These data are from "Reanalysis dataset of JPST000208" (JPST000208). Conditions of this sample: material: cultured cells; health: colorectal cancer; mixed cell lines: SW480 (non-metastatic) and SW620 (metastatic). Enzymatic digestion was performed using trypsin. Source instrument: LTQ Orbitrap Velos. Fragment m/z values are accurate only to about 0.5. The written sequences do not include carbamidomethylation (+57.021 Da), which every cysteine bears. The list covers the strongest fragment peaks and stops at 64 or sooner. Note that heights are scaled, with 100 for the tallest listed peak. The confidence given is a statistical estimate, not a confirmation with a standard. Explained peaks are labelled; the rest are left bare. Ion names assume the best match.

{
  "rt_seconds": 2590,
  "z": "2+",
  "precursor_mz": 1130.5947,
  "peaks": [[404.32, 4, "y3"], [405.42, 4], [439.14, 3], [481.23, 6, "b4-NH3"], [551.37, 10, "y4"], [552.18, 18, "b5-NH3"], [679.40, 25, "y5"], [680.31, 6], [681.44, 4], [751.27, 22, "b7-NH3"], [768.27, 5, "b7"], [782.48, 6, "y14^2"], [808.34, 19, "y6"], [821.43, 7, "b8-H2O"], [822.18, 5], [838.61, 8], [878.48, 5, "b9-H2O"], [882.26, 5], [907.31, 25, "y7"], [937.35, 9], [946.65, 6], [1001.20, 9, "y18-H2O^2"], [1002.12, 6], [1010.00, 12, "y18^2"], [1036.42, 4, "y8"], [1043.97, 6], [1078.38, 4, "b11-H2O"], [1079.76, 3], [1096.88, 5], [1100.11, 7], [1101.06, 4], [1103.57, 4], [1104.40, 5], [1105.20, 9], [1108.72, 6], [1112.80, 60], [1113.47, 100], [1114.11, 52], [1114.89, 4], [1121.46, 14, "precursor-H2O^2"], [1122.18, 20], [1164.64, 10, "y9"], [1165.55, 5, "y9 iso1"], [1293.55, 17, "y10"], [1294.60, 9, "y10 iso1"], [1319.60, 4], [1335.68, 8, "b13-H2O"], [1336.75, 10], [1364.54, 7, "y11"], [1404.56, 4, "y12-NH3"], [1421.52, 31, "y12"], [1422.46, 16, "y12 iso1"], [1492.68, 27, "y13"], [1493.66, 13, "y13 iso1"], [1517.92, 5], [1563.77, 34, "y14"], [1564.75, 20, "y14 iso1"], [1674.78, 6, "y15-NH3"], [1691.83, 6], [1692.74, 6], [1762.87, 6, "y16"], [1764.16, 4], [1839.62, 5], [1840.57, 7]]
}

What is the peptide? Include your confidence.
QLQQAQAAGAEQEVEKFTKR - 0.99

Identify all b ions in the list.
b7.

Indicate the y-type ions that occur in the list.
y3, y4, y5, y6, y7, y8, y9, y10, y11, y12, y13, y14, y16 and y18.